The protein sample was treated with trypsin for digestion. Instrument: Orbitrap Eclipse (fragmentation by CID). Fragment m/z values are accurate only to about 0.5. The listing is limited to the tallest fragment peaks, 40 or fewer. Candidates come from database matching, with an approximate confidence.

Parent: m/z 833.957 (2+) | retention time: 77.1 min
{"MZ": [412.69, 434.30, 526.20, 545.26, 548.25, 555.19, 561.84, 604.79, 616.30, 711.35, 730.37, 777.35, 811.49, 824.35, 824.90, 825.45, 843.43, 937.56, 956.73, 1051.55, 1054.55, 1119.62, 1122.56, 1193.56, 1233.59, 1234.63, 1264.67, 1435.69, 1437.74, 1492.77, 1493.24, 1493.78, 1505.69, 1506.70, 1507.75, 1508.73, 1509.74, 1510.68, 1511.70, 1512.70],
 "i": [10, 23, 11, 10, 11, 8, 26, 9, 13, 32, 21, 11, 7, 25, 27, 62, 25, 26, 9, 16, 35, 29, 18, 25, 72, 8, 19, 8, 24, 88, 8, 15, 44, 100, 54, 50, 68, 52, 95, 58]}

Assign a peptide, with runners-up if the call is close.
(tmtpro)-ENYLLNAAALDR (high)

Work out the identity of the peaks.
545.26 (y5); 616.30 (y6); 730.37 (y7); 843.43 (y8); 956.73 (y9); 1119.62 (y10); 1233.59 (y11); 434.30 (b1); 548.25 (b2); 711.35 (b3); 824.35 (b4); 937.56 (b5); 1051.55 (b6); 1122.56 (b7); 1193.56 (b8); 1264.67 (b9); 1492.77 (b11); 824.90 (parent-H2O(2+)); 1234.63 (y11 M+1)

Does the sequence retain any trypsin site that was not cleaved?
No.

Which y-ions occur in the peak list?
y5, y6, y7, y8, y9, y10 and y11.

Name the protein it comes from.
Iron(III) dicitrate transport system, periplasmic iron-binding protein FecB (KY5_2361c, A0A291Q6N9), residues 191 to 202.